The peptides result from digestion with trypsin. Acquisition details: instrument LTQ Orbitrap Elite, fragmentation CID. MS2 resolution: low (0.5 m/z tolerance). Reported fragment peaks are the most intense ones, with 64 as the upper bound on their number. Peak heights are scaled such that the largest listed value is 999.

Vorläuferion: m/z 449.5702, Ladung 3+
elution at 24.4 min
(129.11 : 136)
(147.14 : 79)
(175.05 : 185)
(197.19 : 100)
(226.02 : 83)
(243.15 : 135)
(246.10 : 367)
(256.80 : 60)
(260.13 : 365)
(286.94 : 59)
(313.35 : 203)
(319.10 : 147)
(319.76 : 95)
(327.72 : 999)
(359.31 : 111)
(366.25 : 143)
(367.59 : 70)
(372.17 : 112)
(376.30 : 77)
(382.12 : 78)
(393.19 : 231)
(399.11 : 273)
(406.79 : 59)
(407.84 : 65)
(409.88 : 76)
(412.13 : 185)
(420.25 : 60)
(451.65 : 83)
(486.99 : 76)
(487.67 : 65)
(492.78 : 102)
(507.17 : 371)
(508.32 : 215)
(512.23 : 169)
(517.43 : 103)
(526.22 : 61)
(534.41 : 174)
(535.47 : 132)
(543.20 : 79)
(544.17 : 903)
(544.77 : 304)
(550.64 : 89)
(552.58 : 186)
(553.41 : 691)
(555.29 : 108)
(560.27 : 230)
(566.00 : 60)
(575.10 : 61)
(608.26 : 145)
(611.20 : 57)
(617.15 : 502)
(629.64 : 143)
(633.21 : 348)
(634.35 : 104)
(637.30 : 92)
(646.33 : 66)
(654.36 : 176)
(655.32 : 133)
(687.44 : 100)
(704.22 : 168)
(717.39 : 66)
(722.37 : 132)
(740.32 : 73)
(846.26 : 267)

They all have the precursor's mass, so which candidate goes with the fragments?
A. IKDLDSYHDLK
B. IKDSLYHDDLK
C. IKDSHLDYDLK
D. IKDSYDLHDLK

The answer is D. Matched b and y fragment ions: 9 for A, 7 for B, 6 for C and 11 for D.

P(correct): 0.99
Annotation: y1-18 at 129.11; y1 at 147.14; y2-17 at 243.15; y4^2 at 256.80; y2 at 260.13; y5^2 at 313.35; y10^3 at 412.13; y4 at 512.23; b9^2 at 544.17; y9^2 at 553.41; y10^2 at 617.15; b6 at 722.37; y6 at 740.32